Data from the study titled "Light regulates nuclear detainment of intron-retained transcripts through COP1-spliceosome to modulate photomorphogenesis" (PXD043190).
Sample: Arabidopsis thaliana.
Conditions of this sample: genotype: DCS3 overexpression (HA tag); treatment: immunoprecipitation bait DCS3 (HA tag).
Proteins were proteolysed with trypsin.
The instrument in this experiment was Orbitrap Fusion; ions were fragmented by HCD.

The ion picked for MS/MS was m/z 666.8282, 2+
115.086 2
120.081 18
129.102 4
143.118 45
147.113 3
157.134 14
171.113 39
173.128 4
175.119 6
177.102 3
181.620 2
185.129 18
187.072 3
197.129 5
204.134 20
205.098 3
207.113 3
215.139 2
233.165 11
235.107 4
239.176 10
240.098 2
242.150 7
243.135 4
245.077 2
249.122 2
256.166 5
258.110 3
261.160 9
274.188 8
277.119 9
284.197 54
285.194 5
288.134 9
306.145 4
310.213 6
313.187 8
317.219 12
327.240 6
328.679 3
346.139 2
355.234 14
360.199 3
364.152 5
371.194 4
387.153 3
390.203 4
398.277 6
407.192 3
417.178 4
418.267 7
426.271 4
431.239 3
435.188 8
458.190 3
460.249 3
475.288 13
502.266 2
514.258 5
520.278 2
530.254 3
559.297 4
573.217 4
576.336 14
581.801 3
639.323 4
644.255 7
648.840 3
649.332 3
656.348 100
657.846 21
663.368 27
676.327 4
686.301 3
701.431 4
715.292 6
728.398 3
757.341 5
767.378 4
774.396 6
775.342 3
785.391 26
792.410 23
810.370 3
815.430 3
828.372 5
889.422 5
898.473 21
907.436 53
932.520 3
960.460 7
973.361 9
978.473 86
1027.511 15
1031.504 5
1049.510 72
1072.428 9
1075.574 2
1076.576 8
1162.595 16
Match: ASFELEPGAAGQR
Assignment confidence: 99%
Monoisotopic mass: 1331.6470 Da; Precursor error: -3.8 ppm; Intensity explained: 23%; Bond coverage: 8 of 12; Protein: AP-4 complex subunit mu (AP4M, Q9SB50); Neutral mass: 1331.642 Da
Fragment matches: 175.119 (y1 +R) | 360.199 (y3 +GQ) | 431.239 (y4 +A) | 559.297 (y6 +GA) | 656.348 (y7 +P) | 328.679 (y7(2+)) | 785.391 (y8 +E) | 898.473 (y9 +L) | 1027.511 (y10 +E) | 514.258 (y10(2+)) | 306.145 (b3 +ASF) | 435.188 (b4 +E) | 639.323 (y7-NH3) | 767.378 (y8-H2O) | 288.134 (b3-H2O) | 417.178 (b4-H2O) | 407.192 (a4) | 346.139 (internal SFE-H2O) | 364.152 (internal SFE) | 390.203 (internal FEL) | 120.081 (imm. F)
Likely interfering peptide: GILAADESTGTIGK (2+, m/z 666.85): 147.113 (y1) | 171.113 (b2) | 204.134 (y2) | 284.197 (b3) | 317.219 (y3) | 355.234 (b4) | 418.267 (y4) | 426.271 (b5) | 475.288 (y5) | 576.336 (y6) | 663.368 (y7) | 792.410 (y8) | 907.436 (y9) | 978.473 (y10) | 1049.510 (y11) | 1162.595 (y12)